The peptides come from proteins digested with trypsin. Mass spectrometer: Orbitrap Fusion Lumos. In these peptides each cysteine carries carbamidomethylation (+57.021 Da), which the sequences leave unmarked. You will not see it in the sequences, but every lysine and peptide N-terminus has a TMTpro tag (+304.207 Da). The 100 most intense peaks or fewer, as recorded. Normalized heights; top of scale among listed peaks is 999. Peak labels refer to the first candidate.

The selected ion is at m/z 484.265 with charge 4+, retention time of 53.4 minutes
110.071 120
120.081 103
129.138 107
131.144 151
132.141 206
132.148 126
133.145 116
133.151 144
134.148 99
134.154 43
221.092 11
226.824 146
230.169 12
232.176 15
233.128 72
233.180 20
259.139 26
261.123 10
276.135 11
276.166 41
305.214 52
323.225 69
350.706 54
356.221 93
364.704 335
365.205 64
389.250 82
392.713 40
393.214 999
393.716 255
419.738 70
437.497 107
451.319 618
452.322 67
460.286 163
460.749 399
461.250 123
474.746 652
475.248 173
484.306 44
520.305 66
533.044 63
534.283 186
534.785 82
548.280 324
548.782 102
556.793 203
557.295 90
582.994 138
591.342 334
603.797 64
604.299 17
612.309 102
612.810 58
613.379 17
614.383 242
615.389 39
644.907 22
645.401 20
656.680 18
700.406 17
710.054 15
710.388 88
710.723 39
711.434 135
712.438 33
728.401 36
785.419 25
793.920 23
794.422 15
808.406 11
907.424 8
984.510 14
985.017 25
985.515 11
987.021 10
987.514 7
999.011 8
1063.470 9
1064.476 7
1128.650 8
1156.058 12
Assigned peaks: 110.071 is imm. H, 120.081 is imm. F, 129.138 is reporter, 131.144 is reporter, 132.141 is reporter, 132.148 is reporter, 133.145 is reporter, 133.151 is reporter, 134.148 is reporter, 134.154 is reporter, 221.092 is internal-GY, 233.128 is internal-PY-CO, 261.123 is internal-PY, 276.135 is internal-FQ, 305.214 is whole tag, 356.221 is y3^2, 364.704 is b5^2, 365.205 is b5^2 iso1, 393.214 is b6^2, 393.716 is b6^2 iso1, 451.319 is y1, 452.322 is y1 iso1, 474.746 is b7^2, 475.248 is b7^2 iso1, 520.305 is b3, 548.280 is b8^2, 548.782 is b8^2 iso1, 591.342 is b4, 603.797 is b9-NH3^2, 604.299 is b9-NH3^2 iso1, 612.309 is b9^2, 612.810 is b9^2 iso1, 614.383 is y2, 615.389 is y2 iso1, 700.406 is a5, 710.388 is b5-H2O, 711.434 is y3, 712.438 is y3 iso1, 728.401 is b5, 785.419 is b6
Best candidate: GSAAHGYFQPYK (confidence 0.99)
PTMs: only the fixed ones
Monoisotopic mass: 1933.0343 Da
Explained intensity: 72%
Bond coverage: 9 of 11
Measured neutral mass: 1933.031 Da
Order not shown by the fragments: G1-A3